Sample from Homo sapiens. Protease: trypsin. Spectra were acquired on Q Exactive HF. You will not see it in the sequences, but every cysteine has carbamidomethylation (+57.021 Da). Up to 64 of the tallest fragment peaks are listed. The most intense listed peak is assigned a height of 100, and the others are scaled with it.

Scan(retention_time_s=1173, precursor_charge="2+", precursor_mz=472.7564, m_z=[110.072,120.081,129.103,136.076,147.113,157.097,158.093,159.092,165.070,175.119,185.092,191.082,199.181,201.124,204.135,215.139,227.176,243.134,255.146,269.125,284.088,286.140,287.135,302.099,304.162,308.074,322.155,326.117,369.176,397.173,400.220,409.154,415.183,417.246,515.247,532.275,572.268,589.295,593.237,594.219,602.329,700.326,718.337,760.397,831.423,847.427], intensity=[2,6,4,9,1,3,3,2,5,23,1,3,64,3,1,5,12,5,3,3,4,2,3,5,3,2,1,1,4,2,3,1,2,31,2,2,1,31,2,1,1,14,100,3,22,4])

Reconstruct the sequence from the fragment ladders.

Charge 2+ and m/z 472.7564 put the neutral mass of the precursor at 943.498 Da.

y series | from C-terminus | start H2O + H+ (19.018):
y1 175.119: +156.101 = R
y2 304.162: +129.043 = E
y3 417.246: +113.084 = L/I
y4 532.275: +115.029 = D
y5 589.295: +57.020 = G
y6 718.337: +129.042 = E
y7 831.423: +113.086 = L/I
MH+ exceeds the last y ion by 113.08, corresponding to L/I

Match: IIEGDLER, calculated mass 943.497 Da. The mass differences alone cannot distinguish L from I.

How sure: 0.99
Ions assigned:
718.337: y6
199.181: a2
589.295: y5
417.246: y3
175.119: y1
831.423: y7
700.326: y6-18
227.176: b2
215.139: int. IE-28
243.134: int. IE
302.099: int. EGD
284.088: int. EGD-18
304.162: y2
287.135: y2-17
158.093: y1-17
400.220: y3-17
532.275: y4
286.140: int. GDL
415.183: int. IEGD
515.247: y4-17
572.268: y5-17